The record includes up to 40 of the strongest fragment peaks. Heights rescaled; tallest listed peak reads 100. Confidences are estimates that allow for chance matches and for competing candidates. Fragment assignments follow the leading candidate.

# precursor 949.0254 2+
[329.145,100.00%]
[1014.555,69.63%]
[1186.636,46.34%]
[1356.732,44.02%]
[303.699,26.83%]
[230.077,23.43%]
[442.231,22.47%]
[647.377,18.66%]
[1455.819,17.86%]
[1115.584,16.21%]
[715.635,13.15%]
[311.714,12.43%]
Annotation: 647.38 (y7), 1014.56 (y11), 1115.58 (y12 +T), 1186.64 (y13 +A), 1356.73 (y15 +GI), 1455.82 (y16 +V), 230.08 (b2 +ND), 329.15 (b3 +V), 442.23 (b4 +L)
Best match: NDVLVGIATPAAQGLASATK, good, 90%
Elemental formula: C82H141N23O28; Calculated monoisotopic mass: 1896.0316 Da; Matched intensity: 87%; Source protein: ABC transporter substrate-binding protein (IGS65_001420, A0AAX1K2Z9); Species: Streptococcus mutans; Measured neutral mass: 1896.036 Da; Residues whose order the peaks leave open: N1-D2, G6-I7, P10-Q13, G14-K20

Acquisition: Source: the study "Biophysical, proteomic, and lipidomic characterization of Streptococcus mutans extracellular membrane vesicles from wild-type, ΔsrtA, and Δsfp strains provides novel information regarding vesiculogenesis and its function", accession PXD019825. This sample is of Streptococcus mutans serotype C origin. Conditions of this sample: material: cytoplasmic membrane; medium: Terleckyj defined medium; genotype: sfp deletion. Digestion: trypsin. Acquired on Q Exactive HF.